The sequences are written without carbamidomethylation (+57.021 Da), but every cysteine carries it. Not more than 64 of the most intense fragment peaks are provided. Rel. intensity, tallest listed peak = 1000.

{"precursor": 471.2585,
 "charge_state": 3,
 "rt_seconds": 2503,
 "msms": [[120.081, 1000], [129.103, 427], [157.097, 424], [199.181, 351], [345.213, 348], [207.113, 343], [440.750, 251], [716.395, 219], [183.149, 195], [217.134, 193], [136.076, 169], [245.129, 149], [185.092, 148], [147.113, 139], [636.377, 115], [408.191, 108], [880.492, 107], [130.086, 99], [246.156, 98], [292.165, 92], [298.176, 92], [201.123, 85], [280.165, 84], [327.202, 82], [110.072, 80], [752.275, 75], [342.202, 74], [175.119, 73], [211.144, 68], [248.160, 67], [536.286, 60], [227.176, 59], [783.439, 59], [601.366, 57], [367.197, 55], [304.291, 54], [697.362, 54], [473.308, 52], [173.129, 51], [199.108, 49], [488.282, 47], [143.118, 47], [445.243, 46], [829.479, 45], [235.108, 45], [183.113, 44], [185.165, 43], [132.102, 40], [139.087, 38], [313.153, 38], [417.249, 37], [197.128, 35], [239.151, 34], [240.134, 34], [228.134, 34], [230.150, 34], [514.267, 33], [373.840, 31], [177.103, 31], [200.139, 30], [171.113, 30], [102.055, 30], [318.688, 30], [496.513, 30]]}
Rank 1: SPLSFPFYKPTK [99%]
Calculated monoisotopic mass: 1410.7547 Da
Precursor mass error: -0.8 ppm
Bonds covered: 9 of 11
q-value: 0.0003
Assignments:
120.081  imm. F
129.103  y1-H2O
130.086  y1-NH3
136.076  imm. Y
147.113  y1
157.097  a2
171.113  int PT-CO
173.129  int LS-CO
183.113  int LS-H2O
183.149  int PL-CO
185.092  b2
199.108  int PT
201.123  int LS
207.113  int SF-CO
211.144  int PL
217.134  int FP-CO
230.150  y2-H2O
235.108  int SF
245.129  int FP
248.160  y2
280.165  b3-H2O
292.165  int YK
298.176  b3
318.688  y5++
327.202  y3-H2O
345.213  y3
367.197  b4-H2O
408.191  int PFY
440.750  y7++
445.243  int PLSF
473.308  y4
514.267  b5-H2O
536.286  int PFYK
636.377  y5
783.439  y6
880.492  y7
Apparently also in the isolation window: IIDLLEAR, 2+, precursor 471.78. Ions: y1 175.119, b2 227.176, y2 246.156, b3 342.202, y4 488.282, y5 601.366, y6 716.395, y7 829.479

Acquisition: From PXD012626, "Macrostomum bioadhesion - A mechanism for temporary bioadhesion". Sample from Macrostomum lignano. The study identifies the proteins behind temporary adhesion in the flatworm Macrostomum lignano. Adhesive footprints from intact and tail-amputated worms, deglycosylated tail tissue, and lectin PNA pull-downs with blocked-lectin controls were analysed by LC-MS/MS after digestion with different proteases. Experimental condition: strain: DV1. Digested with trypsin. Measured on Q Exactive (HCD).